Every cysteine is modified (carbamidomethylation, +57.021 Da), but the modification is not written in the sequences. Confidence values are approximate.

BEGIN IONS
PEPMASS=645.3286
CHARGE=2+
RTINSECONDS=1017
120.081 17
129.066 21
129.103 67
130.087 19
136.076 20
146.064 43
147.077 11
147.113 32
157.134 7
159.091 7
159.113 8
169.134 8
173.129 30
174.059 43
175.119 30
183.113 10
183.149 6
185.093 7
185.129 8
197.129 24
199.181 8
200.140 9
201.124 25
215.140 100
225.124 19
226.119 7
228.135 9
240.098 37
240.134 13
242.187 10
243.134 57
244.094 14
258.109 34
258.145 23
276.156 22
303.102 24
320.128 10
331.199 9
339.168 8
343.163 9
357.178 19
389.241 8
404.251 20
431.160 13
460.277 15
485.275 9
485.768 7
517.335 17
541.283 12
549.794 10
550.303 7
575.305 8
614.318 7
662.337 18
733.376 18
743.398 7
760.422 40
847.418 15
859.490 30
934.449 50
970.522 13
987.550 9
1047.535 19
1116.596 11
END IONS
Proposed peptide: [Delta:H(2)C(2)]-M[Oxidation]EQVNELKEK (90%)
Mods: an acetaldehyde adduct on the N-terminus and oxidation on M1 | Mass error: +7.2 ppm | Bonds covered: 8 of 9 | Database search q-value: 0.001 | From protein: Stress-induced-phosphoprotein 1 (STIP1, P31948) | Position in protein: 1-10 | Protein's organism: Homo sapiens
Peak annotations:
129.103: y1-H2O
130.087: y1-NH3
146.064: a1
147.113: y1
174.059: b1
258.145: y2-H2O
276.156: y2
303.102: b2
339.168: internal EQV-H2O
343.163: internal VNE
357.178: internal EQV
404.251: y3
431.160: b3
485.275: y8-H2O 2+
485.768: y8-NH3 2+
517.335: y4
549.794: y9-H2O 2+
743.398: y6-NH3
760.422: y6
859.490: y7
970.522: y8-NH3
987.550: y8
1116.596: y9

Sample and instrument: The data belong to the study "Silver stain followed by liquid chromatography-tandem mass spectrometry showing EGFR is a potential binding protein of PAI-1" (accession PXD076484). Taxonomy: Homo sapiens. Sample conditions: strain: Panc-1; material: pancreatic ductal adenocarcinoma cells; treatment: pull-down with bait Flag-PAI-1; extract: anti-Flag immunoprecipitate. The peptides result from digestion with trypsin. The measurements used Q Exactive Plus as the mass spectrometer and HCD for fragmentation.